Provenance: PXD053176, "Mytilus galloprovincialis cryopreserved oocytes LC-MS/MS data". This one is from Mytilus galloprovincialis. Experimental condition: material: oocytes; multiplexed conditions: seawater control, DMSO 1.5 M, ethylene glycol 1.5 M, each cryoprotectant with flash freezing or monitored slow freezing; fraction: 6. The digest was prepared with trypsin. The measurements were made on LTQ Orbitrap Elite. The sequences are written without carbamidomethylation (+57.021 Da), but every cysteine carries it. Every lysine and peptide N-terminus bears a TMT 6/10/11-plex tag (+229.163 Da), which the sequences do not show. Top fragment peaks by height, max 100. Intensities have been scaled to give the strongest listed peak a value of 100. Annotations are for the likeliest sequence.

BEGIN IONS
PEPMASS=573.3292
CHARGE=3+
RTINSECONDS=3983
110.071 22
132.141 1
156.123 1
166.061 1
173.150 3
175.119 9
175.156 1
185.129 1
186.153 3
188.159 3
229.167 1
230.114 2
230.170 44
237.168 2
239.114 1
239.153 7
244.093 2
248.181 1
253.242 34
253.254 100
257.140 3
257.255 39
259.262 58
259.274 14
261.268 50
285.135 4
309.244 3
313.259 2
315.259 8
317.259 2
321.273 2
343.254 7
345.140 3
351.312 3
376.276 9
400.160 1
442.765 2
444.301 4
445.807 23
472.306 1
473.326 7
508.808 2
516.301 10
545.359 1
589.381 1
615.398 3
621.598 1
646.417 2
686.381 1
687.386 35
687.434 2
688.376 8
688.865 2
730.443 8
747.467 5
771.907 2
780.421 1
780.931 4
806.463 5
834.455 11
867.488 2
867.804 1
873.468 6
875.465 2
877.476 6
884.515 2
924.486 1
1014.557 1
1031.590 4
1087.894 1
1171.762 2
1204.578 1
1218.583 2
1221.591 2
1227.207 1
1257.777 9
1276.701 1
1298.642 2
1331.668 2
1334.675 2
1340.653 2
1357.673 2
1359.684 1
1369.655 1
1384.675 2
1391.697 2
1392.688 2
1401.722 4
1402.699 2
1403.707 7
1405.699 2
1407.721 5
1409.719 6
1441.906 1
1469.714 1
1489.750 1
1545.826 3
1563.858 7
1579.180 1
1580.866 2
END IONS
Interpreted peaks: [(175.119, "y1 +R"), (646.417, "y3 +NK"), (747.467, "y4 +T"), (884.515, "y5 +H"), (442.765, "y5^2+"), (1031.590, "y6 +F"), (516.301, "y6^2+"), (688.376, "y9^2+ +TQD"), (343.254, "b1 +L"), (444.301, "b2 +T"), (687.386, "b4 +QD"), (834.455, "b5 +F"), (730.443, "y4-17"), (867.488, "y5-17"), (1014.557, "y6-17"), (315.259, "a1"), (806.463, "a5"), (110.071, "immonium H"), (230.170, "whole tag")]
Likeliest peptide: LTQDFHTNKR (0.99)
Modifications: only the fixed ones; Molecular formula: C70[13C]8H126N20[15N]2O21; Error: -1.1 ppm; Matched intensity: 27%; Protein match: Small ribosomal subunit protein eS17 (MGAL_10B054150, A0A8B6CSI5); Location: 24-33; Organism: Mytilus galloprovincialis; Observed mass: 1716.966 Da